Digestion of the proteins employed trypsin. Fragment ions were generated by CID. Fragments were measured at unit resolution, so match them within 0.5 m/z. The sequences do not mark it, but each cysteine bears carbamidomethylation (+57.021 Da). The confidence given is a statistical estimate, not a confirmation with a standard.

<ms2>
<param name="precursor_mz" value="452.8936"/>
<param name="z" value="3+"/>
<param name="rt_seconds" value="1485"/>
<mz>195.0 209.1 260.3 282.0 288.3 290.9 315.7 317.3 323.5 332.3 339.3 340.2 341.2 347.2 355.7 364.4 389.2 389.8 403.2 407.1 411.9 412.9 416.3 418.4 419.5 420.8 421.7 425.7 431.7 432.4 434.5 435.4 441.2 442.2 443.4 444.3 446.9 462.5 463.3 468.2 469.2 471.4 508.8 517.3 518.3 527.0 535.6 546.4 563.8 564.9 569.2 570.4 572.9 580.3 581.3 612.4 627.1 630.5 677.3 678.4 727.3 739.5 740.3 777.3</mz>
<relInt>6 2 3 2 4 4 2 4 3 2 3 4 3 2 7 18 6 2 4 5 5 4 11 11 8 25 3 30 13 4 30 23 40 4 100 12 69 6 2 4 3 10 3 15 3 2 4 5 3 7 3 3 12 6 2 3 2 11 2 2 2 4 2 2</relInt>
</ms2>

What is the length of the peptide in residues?
Peptide length = 11 residues.

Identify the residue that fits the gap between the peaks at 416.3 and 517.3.
Subtraction gives 101.0, which matches the residue mass of threonine (T) (101.0).

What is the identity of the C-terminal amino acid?
Residue: arginine (R).

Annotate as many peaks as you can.
mz,ion
288.3,y2 +IR
416.3,y3 +Q
517.3,y4 +T
630.5,y5 +L
315.7,y5^2
777.3,y6 +M[Oxidation]
389.2,y6^2
195.0,b2 +GH
580.3,b5 +QQE
727.3,b6 +M[Oxidation]
364.4,b6^2
420.8,b7^2 +L
471.4,b8^2 +T
572.9,y9-18^2
446.9,precursor-18^3
518.3,y4 13C
581.3,b5 13C

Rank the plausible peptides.
GHQQEM[Oxidation]LTQIR, very high, 99%

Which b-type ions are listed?
b2, b5, b6, b7 and b8.